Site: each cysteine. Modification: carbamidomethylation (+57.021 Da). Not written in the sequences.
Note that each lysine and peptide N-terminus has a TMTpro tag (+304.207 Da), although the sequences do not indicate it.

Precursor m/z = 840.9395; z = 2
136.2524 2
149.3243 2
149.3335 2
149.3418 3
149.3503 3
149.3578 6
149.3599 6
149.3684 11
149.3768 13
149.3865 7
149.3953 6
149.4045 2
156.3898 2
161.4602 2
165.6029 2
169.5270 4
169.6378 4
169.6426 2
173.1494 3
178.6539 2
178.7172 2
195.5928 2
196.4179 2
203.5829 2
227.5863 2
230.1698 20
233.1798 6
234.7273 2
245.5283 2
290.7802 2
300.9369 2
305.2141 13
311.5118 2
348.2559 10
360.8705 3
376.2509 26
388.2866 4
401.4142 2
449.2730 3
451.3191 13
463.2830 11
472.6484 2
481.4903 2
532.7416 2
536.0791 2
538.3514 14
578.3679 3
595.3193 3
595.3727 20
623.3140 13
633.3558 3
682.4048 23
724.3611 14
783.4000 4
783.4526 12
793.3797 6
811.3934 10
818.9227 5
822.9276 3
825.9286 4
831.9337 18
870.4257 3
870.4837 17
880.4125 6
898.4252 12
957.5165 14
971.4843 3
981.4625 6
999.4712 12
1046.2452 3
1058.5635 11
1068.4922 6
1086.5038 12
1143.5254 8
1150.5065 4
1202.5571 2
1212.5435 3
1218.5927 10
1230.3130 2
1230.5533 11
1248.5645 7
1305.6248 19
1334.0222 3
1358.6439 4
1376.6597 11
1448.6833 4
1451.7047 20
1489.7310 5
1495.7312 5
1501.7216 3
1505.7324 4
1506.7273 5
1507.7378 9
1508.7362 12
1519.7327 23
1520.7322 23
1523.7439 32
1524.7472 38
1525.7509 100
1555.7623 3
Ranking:
- ASCTSSTSGSK (almost certain)
Formula: C55[13C]14H119N15[15N]4O26S | Calculated mass: 1679.8645 Da | Precursor error: -0.1 ppm | Bond coverage: 10 of 10 | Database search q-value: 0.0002 | From protein: Glycogen [starch] synthase, muscle (GYS1, P13807) | Species: Homo sapiens
Identified fragments:
m/z 376.25: b1
m/z 682.40: y4
m/z 595.37: y3
m/z 1305.62: y10
m/z 831.93: p-H2O^2
m/z 870.48: y6
m/z 724.36: b4
m/z 957.52: y7
m/z 538.35: y2
m/z 305.21: intact tag
m/z 451.32: y1
m/z 623.31: b3
m/z 783.45: y5
m/z 999.47: b7
m/z 898.43: b6
m/z 1086.50: b8
m/z 1058.56: y8
m/z 463.28: b2
m/z 1230.55: b10
m/z 1218.59: y9
m/z 811.39: b5
m/z 348.26: a1
m/z 1143.53: b9
m/z 981.46: b7-H2O
m/z 793.38: b5-H2O
m/z 880.41: b6-H2O
m/z 1068.49: b8-H2O
m/z 783.40: a5
m/z 870.43: a6
m/z 971.48: a7
m/z 595.32: a3
m/z 1212.54: b10-H2O
m/z 1202.56: a10

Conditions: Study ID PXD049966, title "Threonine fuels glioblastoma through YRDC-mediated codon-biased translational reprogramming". Organism of origin: Homo sapiens. The sample: strain: GSC456; material: glioblastoma stem cells; health: glioblastoma; fraction: 04. The sample was digested using trypsin. The measurements used Orbitrap Fusion Lumos as the mass spectrometer and HCD for fragmentation.